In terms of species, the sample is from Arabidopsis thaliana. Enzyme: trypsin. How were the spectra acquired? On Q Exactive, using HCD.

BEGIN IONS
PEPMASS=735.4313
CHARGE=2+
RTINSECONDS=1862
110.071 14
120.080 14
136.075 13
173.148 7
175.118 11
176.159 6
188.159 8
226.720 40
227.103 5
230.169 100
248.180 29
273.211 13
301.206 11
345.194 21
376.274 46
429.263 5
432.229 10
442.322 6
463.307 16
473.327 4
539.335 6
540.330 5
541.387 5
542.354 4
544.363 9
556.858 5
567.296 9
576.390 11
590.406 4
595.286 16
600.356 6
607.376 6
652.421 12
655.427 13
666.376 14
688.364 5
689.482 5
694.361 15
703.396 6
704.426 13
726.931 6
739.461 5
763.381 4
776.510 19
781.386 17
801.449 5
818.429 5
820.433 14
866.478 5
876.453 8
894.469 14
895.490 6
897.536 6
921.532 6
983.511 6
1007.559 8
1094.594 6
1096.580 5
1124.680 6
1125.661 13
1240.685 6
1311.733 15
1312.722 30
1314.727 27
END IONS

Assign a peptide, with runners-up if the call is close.
[TMT6plex]-DSYVSLLSK[TMT6plex] [very strong]

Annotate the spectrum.
  136.075 Imm-Y
  230.169 intact tag
  345.194 b1
  376.274 y1
  432.229 b2
  463.307 y2
  567.296 a3
  576.390 y3
  595.286 b3
  689.482 y4
  694.361 b4
  726.931 p-NH3 2+
  763.381 b5-H2O
  776.510 y5
  781.386 b5
  866.478 a6
  876.453 b6-H2O
  894.469 b6
  1007.559 b7
  1094.594 b8
  1125.661 y8
Likely interfering peptide: [TMT6plex]-AEGIMSLYK[TMT6plex], charge 2, m/z 735.42; its peaks: y2 539.335, b4 600.356, y3 652.421, y4 739.461, b6 818.429